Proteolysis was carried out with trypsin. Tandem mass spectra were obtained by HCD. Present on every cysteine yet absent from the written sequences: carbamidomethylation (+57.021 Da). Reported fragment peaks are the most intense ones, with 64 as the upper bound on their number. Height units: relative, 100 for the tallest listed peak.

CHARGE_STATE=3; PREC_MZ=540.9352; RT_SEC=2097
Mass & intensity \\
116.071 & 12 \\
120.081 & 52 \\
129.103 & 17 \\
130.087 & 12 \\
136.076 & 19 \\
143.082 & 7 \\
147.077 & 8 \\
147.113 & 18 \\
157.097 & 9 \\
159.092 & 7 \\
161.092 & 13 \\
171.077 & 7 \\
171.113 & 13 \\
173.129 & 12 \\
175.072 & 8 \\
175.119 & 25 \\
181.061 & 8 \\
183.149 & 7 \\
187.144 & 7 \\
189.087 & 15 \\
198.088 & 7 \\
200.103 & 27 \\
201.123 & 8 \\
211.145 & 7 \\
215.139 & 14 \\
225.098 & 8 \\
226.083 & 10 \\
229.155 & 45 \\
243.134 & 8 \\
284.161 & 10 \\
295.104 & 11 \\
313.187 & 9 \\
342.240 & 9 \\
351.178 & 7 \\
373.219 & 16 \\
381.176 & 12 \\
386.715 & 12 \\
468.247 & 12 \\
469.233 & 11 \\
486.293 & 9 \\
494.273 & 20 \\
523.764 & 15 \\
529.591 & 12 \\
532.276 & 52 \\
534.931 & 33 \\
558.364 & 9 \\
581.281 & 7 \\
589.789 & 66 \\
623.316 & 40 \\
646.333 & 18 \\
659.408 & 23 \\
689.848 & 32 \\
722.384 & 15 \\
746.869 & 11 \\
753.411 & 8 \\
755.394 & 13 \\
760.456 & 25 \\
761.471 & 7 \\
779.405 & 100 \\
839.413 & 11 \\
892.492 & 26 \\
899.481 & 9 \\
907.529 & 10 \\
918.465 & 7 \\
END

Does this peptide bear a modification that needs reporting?
No.

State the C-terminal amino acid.
Residue: arginine (R).

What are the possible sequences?
#1 QNSLDQYGWRPTR (confident, 99%)

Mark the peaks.
imm(Y) 136.076, imm(W) 159.092, y1 175.119, b2-H2O 225.098, b2-NH3 226.083, y3 373.219, y6++ 386.715, y7++ 468.247, y8-NH3++ 523.764, y8++ 532.276, p-H2O+++ 534.931, y9-NH3++ 581.281, y9++ 589.789, y10++ 646.333, y11++ 689.848, y12++ 746.869, y6-NH3 755.394, y7-NH3 918.465

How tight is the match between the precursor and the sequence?
Calculated m/z: 540.9341; error: +2.0 ppm.

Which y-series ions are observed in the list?
y1, y3, y6, y7, y8, y9, y10, y11 and y12.

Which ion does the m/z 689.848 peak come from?
The signal at m/z 689.848 is annotated y11++: the last 11 residues (SLDQYGWRPTR), charge 2+.